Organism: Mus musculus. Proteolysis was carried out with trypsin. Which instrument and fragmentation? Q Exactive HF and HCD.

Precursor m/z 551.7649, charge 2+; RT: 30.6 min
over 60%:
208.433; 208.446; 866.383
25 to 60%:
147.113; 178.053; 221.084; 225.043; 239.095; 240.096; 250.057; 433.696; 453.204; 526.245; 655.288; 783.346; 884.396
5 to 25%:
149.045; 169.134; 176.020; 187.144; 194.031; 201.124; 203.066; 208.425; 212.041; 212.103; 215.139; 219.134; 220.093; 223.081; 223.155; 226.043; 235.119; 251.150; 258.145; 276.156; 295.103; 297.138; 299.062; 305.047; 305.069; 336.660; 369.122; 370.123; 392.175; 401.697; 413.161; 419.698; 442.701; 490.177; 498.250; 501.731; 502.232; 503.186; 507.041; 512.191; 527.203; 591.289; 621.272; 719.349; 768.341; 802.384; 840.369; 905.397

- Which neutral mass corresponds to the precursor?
  Using (m/z − 1.00728) × 2, the mass is 1101.515 Da.

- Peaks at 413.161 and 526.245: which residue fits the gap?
  The gap equals 113.084 and corresponds to leucine or isoleucine (L/I), which has a residue mass of 113.084.

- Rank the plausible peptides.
  M[Oxidation]QHLEQTLS (90%) or MQH[Oxidation]LEQTLS (5%)

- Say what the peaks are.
  y2 = 219.134, b3 = 413.161, b4 = 526.245, b5 = 655.288, b6 = 783.346, b6++ = 392.175, b7 = 884.396, b7++ = 442.701, y2-H2O = 201.124, b2-CH4SO = 212.103, b5-CH4SO = 591.289, b6-CH4SO = 719.349, b7-H2O = 866.383, b7-H2O++ = 433.696, a4 = 498.250

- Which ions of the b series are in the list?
  b3, b4, b5, b6 and b7.

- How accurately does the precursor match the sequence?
  Calc. m/z 551.7635, error +2.5 ppm.

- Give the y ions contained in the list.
  y2.